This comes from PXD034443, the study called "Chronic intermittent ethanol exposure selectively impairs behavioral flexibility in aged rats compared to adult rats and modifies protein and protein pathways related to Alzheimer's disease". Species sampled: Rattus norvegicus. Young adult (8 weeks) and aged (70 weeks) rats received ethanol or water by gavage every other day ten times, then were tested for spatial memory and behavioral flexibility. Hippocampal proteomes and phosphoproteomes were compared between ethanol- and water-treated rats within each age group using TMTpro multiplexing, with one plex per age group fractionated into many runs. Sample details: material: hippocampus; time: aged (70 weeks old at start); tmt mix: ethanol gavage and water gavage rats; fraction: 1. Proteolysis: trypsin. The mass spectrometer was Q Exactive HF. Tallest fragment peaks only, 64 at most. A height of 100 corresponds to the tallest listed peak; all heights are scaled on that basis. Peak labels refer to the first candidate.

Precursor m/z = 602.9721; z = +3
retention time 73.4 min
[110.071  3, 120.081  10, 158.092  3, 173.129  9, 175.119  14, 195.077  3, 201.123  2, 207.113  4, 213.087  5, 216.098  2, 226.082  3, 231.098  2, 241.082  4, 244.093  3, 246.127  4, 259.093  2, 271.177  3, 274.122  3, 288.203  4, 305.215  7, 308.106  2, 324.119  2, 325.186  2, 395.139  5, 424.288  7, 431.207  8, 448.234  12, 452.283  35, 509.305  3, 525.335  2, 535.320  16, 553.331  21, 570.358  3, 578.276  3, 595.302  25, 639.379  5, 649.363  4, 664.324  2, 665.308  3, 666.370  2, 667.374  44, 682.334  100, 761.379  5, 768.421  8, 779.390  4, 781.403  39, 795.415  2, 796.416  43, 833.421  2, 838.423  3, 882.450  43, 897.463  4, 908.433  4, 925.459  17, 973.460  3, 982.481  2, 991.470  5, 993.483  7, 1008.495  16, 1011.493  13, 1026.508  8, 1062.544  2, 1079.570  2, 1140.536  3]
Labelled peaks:
y5	682.334
b3	667.374
y7	882.450
b4	796.416
y6	781.403
b1	452.283
y4	595.302
b2	553.331
b5	925.459
b6-H2O	1008.495
b2-H2O	535.320
y1	175.119
y8	1011.493
y3	448.234
imm(F)	120.081
int. TV-CO	173.129
b6	1026.508
a4	768.421
y3-NH3	431.207
a1	424.288
y8-H2O	993.483
whole tag	305.215
a3	639.379
int. SFC(+57.02)	395.139
int. ET-H2O	213.087
y2	288.203
b5-NH3	908.433
b4-NH3	779.390
int. C(+57.02)L-CO	246.127
int. EE-H2O	241.082
a5	897.463
b3-H2O	649.363
y2-NH3	271.177
y1-NH3	158.092
int. NE-H2O	226.082
int. NE	244.093
int. C(+57.02)L	274.122
y9	1140.536
y5-NH3	665.308
y4-NH3	578.276
int. TN	216.098
int. EE	259.093
int. FC(+57.02)	308.106
a2	525.335
int. TV	201.123
y5-H2O	664.324
int. ET	231.098
Plausible peptides:
  (+304.21)-FTNEETVSFC(+57.02)LR, 0.99
Modifications: a TMTpro tag on the N-terminus and carbamidomethylation on C10; Monoisotopic mass: 1805.8943 Da; Mass error: +0.1 ppm; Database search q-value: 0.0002; Source protein: Fam49b protein (Cyrib, B2GUZ9); Neutral mass: 1805.894 Da; Order not shown by the fragments: none